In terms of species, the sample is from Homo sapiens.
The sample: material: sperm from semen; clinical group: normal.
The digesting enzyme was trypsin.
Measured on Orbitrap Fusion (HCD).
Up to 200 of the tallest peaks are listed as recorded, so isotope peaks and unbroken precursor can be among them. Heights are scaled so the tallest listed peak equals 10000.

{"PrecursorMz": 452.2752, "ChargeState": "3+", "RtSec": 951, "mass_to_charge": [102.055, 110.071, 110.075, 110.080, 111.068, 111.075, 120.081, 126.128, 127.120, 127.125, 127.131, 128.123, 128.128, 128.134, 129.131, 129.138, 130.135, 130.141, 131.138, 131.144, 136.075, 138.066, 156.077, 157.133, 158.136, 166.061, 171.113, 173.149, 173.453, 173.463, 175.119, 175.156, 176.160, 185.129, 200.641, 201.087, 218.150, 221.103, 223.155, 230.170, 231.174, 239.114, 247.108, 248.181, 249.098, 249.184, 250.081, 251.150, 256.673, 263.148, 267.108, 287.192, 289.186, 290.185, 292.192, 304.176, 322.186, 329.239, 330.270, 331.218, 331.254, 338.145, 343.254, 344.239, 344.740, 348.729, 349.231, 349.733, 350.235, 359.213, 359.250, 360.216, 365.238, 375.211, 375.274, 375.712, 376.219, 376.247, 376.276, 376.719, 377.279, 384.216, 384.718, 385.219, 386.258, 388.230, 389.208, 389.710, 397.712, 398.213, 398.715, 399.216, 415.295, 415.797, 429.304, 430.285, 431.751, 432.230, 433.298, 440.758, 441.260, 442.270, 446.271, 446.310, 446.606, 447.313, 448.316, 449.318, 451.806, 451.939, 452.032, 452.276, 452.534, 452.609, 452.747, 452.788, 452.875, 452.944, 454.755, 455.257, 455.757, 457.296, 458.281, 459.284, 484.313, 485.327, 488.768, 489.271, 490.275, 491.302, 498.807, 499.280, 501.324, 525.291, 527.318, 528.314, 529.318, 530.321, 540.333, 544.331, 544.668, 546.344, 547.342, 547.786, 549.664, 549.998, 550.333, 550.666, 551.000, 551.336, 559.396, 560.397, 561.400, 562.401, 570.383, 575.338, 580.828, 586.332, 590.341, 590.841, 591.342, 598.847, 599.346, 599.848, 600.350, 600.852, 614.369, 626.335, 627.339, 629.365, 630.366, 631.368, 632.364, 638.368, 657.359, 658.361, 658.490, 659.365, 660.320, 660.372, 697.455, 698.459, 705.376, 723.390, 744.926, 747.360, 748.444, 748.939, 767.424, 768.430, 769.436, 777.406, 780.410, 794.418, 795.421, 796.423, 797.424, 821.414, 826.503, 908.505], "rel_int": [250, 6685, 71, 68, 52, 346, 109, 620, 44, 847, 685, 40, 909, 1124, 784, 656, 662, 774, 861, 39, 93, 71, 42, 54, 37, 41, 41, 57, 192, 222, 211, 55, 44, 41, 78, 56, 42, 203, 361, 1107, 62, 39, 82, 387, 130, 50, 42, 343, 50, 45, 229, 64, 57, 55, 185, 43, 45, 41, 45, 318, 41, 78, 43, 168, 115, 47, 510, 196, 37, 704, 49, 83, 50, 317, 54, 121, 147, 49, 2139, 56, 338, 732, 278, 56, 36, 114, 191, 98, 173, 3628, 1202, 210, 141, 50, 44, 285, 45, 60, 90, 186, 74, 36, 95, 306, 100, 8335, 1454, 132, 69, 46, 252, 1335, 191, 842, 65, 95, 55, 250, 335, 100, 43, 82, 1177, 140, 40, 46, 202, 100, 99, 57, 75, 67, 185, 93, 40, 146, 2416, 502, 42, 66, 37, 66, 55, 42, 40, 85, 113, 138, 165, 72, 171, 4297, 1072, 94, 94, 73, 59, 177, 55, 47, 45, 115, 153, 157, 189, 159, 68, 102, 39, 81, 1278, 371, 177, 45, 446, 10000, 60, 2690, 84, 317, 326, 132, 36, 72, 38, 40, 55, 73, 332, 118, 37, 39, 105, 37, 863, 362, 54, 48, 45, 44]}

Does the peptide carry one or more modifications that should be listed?
Yes, record a TMT 6/10/11-plex tag on the N-terminus and a TMT 6/10/11-plex tag on K8.

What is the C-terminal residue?
Lysine (K)

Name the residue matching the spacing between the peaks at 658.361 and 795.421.
The step is 137.060; histidine (H) has residue mass 137.059 and matches it.

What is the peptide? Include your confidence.
  [TMT6plex]-EVAEHLAK[TMT6plex] (0.99)

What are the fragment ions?
102.055 = immonium E; 110.071 = immonium H; 126.128 = reporter; 127.120 = reporter; 127.125 = reporter; 127.131 = reporter; 128.123 = reporter; 128.128 = reporter; 128.134 = reporter; 129.131 = reporter; 129.138 = reporter; 130.135 = reporter; 130.141 = reporter; 131.138 = reporter; 131.144 = reporter; 157.133 = int(LA-CO); 171.113 = int(VA); 185.129 = int(LA); 201.087 = int(AE); 223.155 = int(HL-CO); 230.170 = whole tag; 231.174 = whole tag isotope; 239.114 = int(EH-CO); 249.098 = int(EH-H2O); 251.150 = int(HL); 267.108 = int(EH); 322.186 = int(HLA); 331.218 = a_1; 338.145 = int(AEH); 349.231 = y_4²⁺; 349.733 = y_4²⁺ isotope; 350.235 = y_4²⁺ 2nd isotope; 359.213 = b_1; 359.250 = y_1-NH3; 360.216 = b_1 isotope; 376.276 = y_1; 377.279 = y_1 isotope; 389.208 = b_5-H2O²⁺; 389.710 = b_5-H2O²⁺ isotope; 398.213 = b_5²⁺; 398.715 = b_5²⁺ isotope; 399.216 = b_5²⁺ 2nd isotope; 429.304 = y_2-H2O; 430.285 = a_2; 440.758 = y_6-NH3²⁺; 441.260 = y_6-NH3²⁺ isotope; 446.271 = p-H2O³⁺; 446.606 = p-H2O³⁺ isotope; 447.313 = y_2; 448.316 = y_2 isotope; 449.318 = y_2 2nd isotope; 452.276 = p³⁺; 452.609 = p³⁺ isotope; 454.755 = b_6²⁺; 455.257 = b_6²⁺ isotope; 455.757 = b_6²⁺ 2nd isotope; 458.281 = b_2; 459.284 = b_2 isotope; 498.807 = y_7²⁺; 501.324 = a_3; 529.318 = b_3; 530.321 = b_3 isotope; 560.397 = y_3; 561.400 = y_3 isotope; 562.401 = y_3 2nd isotope; 630.366 = a_4; 631.368 = a_4 isotope; 658.361 = b_4; 659.365 = b_4 isotope; 660.372 = b_4 2nd isotope; 697.455 = y_4; 698.459 = y_4 isotope; 767.424 = a_5; 768.430 = a_5 isotope; 769.436 = a_5 2nd isotope; 777.406 = b_5-H2O; 795.421 = b_5; 796.423 = b_5 isotope; 797.424 = b_5 2nd isotope; 826.503 = y_5; 908.505 = b_6

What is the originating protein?
Transcription regulator protein BACH1 (BACH1, O14867), residues 392 to 399.